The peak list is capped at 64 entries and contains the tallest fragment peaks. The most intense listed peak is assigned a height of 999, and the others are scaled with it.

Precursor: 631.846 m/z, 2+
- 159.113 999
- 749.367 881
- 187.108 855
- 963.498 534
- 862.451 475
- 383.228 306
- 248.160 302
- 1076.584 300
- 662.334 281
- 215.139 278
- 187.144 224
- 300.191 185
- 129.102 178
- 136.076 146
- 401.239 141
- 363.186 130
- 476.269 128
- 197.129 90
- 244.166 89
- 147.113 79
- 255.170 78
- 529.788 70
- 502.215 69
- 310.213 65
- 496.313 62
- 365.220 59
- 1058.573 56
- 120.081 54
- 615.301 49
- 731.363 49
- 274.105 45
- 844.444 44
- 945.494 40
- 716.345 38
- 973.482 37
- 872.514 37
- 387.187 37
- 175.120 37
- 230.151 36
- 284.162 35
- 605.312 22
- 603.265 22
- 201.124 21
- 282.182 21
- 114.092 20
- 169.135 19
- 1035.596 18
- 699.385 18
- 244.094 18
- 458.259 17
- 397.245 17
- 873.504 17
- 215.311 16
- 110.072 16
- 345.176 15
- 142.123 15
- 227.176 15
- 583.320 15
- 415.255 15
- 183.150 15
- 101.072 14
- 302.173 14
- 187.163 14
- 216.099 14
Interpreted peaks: 147.11: y1 +K, 248.16: y2 +T, 363.19: y3 +D, 476.27: y4 +I, 605.31: y5 +E, 662.33: y6 +G, 749.37: y7 +S, 862.45: y8 +I, 963.50: y9 +T, 201.12: b2 +SI, 300.19: b3 +V, 401.24: b4 +T, 129.10: y1-18, 230.15: y2-18, 345.18: y3-18, 458.26: y4-18, 731.36: y7-18, 844.44: y8-18, 945.49: y9-18, 282.18: b3-18, 383.23: b4-18, 496.31: b5-18, 187.14: TI-28 internal, 197.13: TI-18 internal, 215.14: TI internal, 274.11: SGE internal, 284.16: TIS-18 internal, 302.17: TIS internal, 387.19: ISGE internal
Top candidate: SIVTISGEIDTK
Estimated confidence: 0.99
Share of listed intensity explained: 58%
Bonds covered: 10 of 11
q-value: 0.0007
Neutral mass: 1261.677 Da
Residues whose order the peaks leave open: S1-I2

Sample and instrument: Proteins were digested with trypsin. Instrument of acquisition: Q Exactive HF.